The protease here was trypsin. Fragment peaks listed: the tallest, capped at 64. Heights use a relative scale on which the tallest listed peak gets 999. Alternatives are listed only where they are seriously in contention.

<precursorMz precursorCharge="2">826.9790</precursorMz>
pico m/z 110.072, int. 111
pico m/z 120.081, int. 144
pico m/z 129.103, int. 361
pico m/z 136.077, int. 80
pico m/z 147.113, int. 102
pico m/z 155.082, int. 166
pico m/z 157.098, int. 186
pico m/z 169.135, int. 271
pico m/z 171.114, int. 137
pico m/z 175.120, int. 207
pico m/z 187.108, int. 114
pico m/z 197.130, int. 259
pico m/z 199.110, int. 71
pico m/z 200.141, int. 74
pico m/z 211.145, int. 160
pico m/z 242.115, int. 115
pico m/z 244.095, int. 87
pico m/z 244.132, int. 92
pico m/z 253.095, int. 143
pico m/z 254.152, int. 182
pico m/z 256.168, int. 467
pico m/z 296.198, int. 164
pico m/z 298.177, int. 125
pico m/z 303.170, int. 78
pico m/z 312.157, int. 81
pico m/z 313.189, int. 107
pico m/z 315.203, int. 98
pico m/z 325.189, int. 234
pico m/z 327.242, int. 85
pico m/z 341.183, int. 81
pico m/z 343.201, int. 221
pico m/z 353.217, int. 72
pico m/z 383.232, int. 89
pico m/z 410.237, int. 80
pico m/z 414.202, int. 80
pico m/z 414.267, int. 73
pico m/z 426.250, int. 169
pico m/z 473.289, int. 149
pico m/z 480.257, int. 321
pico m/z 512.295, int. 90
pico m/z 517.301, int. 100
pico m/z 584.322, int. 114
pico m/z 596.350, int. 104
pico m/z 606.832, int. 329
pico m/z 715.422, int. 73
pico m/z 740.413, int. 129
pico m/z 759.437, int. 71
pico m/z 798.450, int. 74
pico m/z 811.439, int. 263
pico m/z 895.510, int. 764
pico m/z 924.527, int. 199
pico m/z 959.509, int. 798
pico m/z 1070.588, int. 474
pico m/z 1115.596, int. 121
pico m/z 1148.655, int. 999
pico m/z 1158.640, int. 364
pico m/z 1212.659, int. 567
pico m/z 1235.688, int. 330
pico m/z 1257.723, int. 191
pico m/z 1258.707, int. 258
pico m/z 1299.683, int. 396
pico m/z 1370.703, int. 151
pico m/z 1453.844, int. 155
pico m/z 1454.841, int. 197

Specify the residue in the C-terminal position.
Arginine (R)

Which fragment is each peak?
  175.12 y1
  426.25 y4
  584.32 y6
  740.41 y8
  924.53 y10
  1158.64 y12
  1453.84 y15
  200.14 b2
  480.26 y5-NH3
  120.08 imm(F)
  1454.84 y15 13C

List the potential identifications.
AKPVVSFIAGVSAPPGR
Est. probability: 98%